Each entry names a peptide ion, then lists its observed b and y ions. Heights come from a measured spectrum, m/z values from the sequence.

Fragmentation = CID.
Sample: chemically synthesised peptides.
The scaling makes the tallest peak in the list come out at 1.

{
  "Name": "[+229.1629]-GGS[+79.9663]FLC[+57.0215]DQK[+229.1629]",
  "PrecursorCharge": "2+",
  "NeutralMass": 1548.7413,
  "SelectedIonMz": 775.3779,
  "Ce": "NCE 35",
  "x": [1206.5427,1174.4801,1046.4215,1039.5444,931.3946,892.4760,779.3919,658.2799,619.3613,511.2115,504.3343,376.2757,344.2131,287.1917],
  "height": [0.010,0.050,0.600,0.410,0.060,0.080,0.020,0.050,0.090,0.020,1.000,0.090,0.030,0.020],
  "label": ["y7","b8","b7","y6","b6","y5","y4","b4","y3","b3","y2","y1","b2","b1"]
}

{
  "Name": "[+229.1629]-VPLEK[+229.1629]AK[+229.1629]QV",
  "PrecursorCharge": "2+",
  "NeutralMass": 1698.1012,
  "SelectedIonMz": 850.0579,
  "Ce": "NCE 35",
  "x": [1370.8772,1273.8243,1160.7404,1096.7130,1031.6978,1025.6759,791.5184,727.4891,685.9422,674.4398,668.4180,603.4027,580.8738,539.3754,516.3525,329.2386],
  "height": [0.590,0.010,0.030,0.030,0.090,0.030,0.270,0.120,1.000,0.050,0.050,0.040,0.020,0.010,0.060,0.170],
  "label": ["y8","y7","y6","b6","y5","b5","b8²⁺","b7²⁺","y8²⁺","y4","b4","y3","y6²⁺","b3","y5²⁺","b1"]
}

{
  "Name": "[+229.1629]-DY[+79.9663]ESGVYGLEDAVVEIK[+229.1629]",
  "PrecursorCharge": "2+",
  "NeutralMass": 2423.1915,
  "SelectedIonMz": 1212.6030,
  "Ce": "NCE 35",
  "x": [1935.8462,1836.9792,1806.8036,1707.9366,1620.9047,1608.6669,1563.8832,1537.6298,1464.8147,1422.6028,1301.7513,1293.5602,1244.7300,1180.4761,1131.6459,1123.4546,1040.5081,1002.6033,960.3913,918.9932,887.5764,861.3229,854.4720,816.5392,804.3015,782.4452,732.9110,717.4708,622.8686,618.4024,588.2268,566.3266,489.3598,376.2757,345.1971],
  "height": [0.200,0.040,0.200,0.420,0.120,0.170,0.090,0.840,0.530,0.280,0.510,0.260,0.140,0.580,0.400,0.550,0.040,0.320,0.630,0.040,1.000,0.120,0.110,0.170,0.080,0.040,0.030,0.610,0.020,0.320,0.060,0.010,0.330,0.330,0.030],
  "label": ["b15","y15","b14","y14","y13","b12","y12","b11","y11","b10","y10","b9","y9","b8","y8","b7","y16²⁺","y7","b6","y15²⁺","y6","b5","y14²⁺","y5","b4","y12²⁺","y11²⁺","y4","y9²⁺","y3","b2","y8²⁺","y2","y1","b1"]
}

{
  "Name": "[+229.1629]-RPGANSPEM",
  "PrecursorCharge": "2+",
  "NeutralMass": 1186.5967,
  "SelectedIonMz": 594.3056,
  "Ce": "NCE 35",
  "x": [1038.5530,812.4576,802.3400,725.4256,611.3827,577.2286,540.3455,519.7802,483.3241,463.1857,455.2588,406.7325,386.2713,376.1537,363.2164,306.1950,279.1009],
  "height": [0.040,0.140,0.210,0.070,0.020,0.120,0.060,1.000,0.010,0.070,0.100,0.120,0.180,0.160,0.120,0.010,0.020],
  "label": ["b8","b6","y8","b5","b4","y5","b3","b8²⁺","b2","y4","b7²⁺","b6²⁺","b1","y3","b5²⁺","b4²⁺","y2"]
}

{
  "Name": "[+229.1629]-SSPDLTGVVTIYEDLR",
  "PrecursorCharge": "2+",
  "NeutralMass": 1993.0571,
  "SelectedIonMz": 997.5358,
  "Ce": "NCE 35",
  "x": [1819.9526,1706.8687,1677.8694,1591.8417,1590.8374,1493.7845,1462.7991,1378.7577,1299.7357,1265.6736,1186.6517,1164.6259,1107.6045,1085.6040,1008.5360,986.5356,909.4677,887.4672,830.4457,808.4199,795.9223,747.3959,729.3980,695.3359,616.3140,532.2725,504.7717,501.2870,404.2343,403.2299,317.2022,288.2030],
  "height": [0.100,0.980,0.150,0.360,0.420,0.040,0.070,0.990,0.150,0.260,0.120,0.290,0.070,0.250,0.190,0.160,0.210,0.170,0.170,0.080,0.020,0.010,0.140,0.160,1.000,0.020,0.010,0.010,0.200,0.070,0.070,0.230],
  "label": ["b15","b14","y15","b13","y14","y13","b12","y12","b11","y11","b10","y10","y9","b9","y8","b8","y7","b7","b6","y6","y14²⁺","y13²⁺","b5","y5","b4","y4","y8²⁺","b3","b2","y3","b1","y2"]
}

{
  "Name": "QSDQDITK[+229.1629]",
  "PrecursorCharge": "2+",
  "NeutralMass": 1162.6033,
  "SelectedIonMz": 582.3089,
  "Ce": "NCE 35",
  "x": [948.5200,833.4930,788.3421,705.4344,687.2944,590.4075,574.2103,518.2796,477.3234,474.7636,459.1834,417.2502,376.2757,331.1248,216.0979],
  "height": [0.040,0.040,0.030,0.130,0.110,0.160,0.550,0.020,1.000,0.020,0.040,0.010,0.290,0.030,0.010],
  "label": ["y6","y5","b7","y4","b6","y3","b5","y7²⁺","y2","y6²⁺","b4","y5²⁺","y1","b3","b2"]
}

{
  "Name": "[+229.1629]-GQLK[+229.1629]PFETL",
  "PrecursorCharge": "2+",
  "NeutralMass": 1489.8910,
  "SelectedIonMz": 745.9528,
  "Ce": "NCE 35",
  "x": [1204.7139,1076.6553,963.5712,885.5922,680.4055,629.8817,606.3134,565.3604,528.3343,491.8261,443.2997,415.2502,287.1917],
  "height": [0.020,0.050,0.110,0.280,0.410,1.000,0.100,0.140,0.080,0.010,0.350,0.100,0.030],
  "label": ["y8","y7","y6","b4","b8²⁺","b7²⁺","y5","b6²⁺","b3","b5²⁺","b4²⁺","b2","b1"]
}